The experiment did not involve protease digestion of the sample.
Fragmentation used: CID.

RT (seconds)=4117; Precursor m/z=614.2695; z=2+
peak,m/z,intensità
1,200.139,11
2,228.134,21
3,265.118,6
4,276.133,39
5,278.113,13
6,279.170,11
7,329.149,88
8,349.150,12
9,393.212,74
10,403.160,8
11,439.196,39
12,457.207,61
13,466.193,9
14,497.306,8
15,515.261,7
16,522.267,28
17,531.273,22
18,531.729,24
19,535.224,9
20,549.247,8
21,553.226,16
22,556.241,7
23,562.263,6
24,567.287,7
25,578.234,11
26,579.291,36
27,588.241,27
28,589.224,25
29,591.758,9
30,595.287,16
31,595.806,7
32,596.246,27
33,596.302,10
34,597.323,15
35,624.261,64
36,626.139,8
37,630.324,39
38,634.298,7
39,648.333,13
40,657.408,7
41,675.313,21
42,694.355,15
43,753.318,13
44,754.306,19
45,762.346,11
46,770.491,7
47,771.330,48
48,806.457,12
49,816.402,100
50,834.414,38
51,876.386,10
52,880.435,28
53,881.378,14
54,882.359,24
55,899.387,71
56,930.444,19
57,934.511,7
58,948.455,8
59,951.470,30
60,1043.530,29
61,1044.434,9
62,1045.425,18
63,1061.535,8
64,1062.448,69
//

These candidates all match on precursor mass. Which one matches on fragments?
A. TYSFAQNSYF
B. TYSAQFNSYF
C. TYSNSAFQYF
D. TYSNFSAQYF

Select C (TYSNSAFQYF). Matched fragment ions of the b and y series: 5 for A, 5 for B, 12 for C and 9 for D.

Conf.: confident
Peak assignments: {"265.118": "b2", "329.149": "y2", "439.196": "y3-H2O", "457.207": "y3", "466.193": "b4", "553.226": "b5", "624.261": "b6", "675.313": "y5", "753.318": "b7-H2O", "754.306": "b7-NH3", "762.346": "y6", "771.330": "b7", "876.386": "y7", "881.378": "b8-H2O", "882.359": "b8-NH3", "899.387": "b8", "1044.434": "b9-H2O", "1045.425": "b9-NH3", "1062.448": "b9"}
Apparently also in the isolation window: EYQKVWNLF (2+), giving y2 279.170, y3 393.212, y4 579.291, b5 648.333, y6 806.457, b6 834.414, y7 934.511, b7 948.455, b8 1061.535